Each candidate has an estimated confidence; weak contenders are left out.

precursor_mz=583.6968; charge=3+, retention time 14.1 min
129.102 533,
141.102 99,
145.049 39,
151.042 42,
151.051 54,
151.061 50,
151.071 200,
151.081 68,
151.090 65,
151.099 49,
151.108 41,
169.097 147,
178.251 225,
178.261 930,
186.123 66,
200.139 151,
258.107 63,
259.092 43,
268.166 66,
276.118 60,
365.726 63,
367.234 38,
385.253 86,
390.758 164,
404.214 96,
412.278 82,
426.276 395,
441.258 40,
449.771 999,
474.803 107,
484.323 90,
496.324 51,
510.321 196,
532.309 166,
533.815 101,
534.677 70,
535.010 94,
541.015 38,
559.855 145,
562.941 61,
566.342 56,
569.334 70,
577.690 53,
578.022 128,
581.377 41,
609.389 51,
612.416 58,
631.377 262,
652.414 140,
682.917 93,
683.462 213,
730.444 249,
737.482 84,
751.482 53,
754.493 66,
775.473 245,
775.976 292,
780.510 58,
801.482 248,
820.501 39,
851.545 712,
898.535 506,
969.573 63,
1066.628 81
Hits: {"AKGKKVAPAPAVVKKQE": "firm"}
Elemental formula: C79H141N23O21 | Calculated monoisotopic mass: 1748.0672 Da | Bonds covered: 12 of 16 | Observed mass: 1748.069 Da | Order not fixed by the main ion series: A1-K2, G3-K4, K5-V6, Q16-E17
Annotation:
mz,ion
449.771,y8(2+)
851.545,b9
898.535,y8
426.276,b9(2+)
775.976,y15(2+) M+1
631.377,y5
730.444,y6
801.482,y7
775.473,y15(2+)
510.321,b11(2+)
532.309,y4
390.758,b8(2+)
200.139,b2
169.097,int(AP)
559.855,b12(2+)
578.022,parent-NH3(3+)
474.803,b10(2+)
533.815,y10(2+)
141.102,int(AP-CO)
404.214,y3
682.917,y13(2+)
484.323,int(VKKQ)
385.253,b4
737.482,b15(2+)
1066.628,y10
569.334,y11(2+)
186.123,int(KG)
268.166,int(VAP)
258.107,y2-H2O
969.573,y9
365.726,y6(2+)
276.118,y2
612.416,b6
780.510,b8
577.690,parent-H2O(3+)
496.324,b5-NH3
609.389,b13(2+)
259.092,y2-NH3
441.258,y8-NH3(2+)
367.234,int(PAVV)

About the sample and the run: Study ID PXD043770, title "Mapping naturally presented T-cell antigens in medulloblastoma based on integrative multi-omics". The material is from Homo sapiens. Conditions of this sample: material: brain tumor tissue; clinical group: medulloblastoma; extract: HLA class II immunoprecipitation (Tü39 and L243). The samples were not digested with a protease. These are HCD spectra acquired on Orbitrap Fusion Lumos.